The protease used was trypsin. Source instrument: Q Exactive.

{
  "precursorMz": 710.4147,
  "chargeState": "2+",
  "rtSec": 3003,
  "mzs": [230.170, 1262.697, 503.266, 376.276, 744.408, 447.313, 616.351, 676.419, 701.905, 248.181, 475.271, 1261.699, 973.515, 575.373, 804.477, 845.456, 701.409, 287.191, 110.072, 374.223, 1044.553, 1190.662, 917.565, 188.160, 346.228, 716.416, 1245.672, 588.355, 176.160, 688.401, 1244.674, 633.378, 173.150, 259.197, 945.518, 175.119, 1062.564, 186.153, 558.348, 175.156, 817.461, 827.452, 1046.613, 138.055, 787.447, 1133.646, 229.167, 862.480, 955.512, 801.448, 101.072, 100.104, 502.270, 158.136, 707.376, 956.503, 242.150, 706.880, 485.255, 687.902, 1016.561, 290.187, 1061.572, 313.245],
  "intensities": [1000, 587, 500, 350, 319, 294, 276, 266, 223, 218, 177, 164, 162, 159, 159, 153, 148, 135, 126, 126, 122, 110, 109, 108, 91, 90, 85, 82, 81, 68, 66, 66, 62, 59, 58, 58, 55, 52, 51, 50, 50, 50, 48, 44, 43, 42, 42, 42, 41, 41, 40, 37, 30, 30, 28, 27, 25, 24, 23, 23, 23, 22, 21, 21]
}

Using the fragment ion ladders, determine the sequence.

The precursor sits at m/z 710.4147 with charge 2+, so the neutral mass is 1418.815 Da.

y ions: C-terminus first, starting mass water plus a proton (19.018):
y1 376.276: +357.258 = K(+229.16)
y2 447.313: +71.037 = A
y3 575.373: +128.060 = Q
y4 676.419: +101.046 = T
y5 804.477: +128.058 = Q
y6 917.565: +113.088 = L/I
y7 1046.613: +129.048 = E
y8 1133.646: +87.033 = S
Going from the last y ion to the whole peptide (MH+): 286.18 = G with the terminal +229.16

b ladder, starting at 1.007 for a proton, read from the N-terminus:
b1 287.191: +286.184 = G with the terminal +229.16
b2 374.223: +87.032 = S
b3 503.266: +129.043 = E
b4 616.351: +113.085 = L/I
b5 744.408: +128.057 = Q
b6 845.456: +101.048 = T
b7 973.515: +128.059 = Q
b8 1044.553: +71.038 = A
MH+ - H2O - last b ion: 357.26 = K(+229.16)

The spectrum matches [+229.1629]-GSELQTQAK[+229.1629], whose calculated mass is 1418.813 Da. The mass differences alone cannot distinguish L from I.

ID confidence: confident, 99%
Fragment ions: immonium Q (101.072) | intact tag (230.170) | LQ internal (242.150) | a1 (259.197) | b1 (287.191) | a2 (346.228) | b2 (374.223) | y1 (376.276) | y2 (447.313) | a3 (475.271) | b3-H2O (485.255) | b3 (503.266) | y3-NH3 (558.348) | y3 (575.373) | a4 (588.355) | b4 (616.351) | y4 (676.419) | p-H2O(2+) (701.409) | p-NH3(2+) (701.905) | a5 (716.416) | b5 (744.408) | y5-NH3 (787.447) | y5 (804.477) | a6 (817.461) | b6-H2O (827.452) | b6 (845.456) | y6 (917.565) | a7 (945.518) | b7-H2O (955.512) | b7 (973.515) | a8 (1016.561) | b8 (1044.553) | y7 (1046.613) | y8 (1133.646)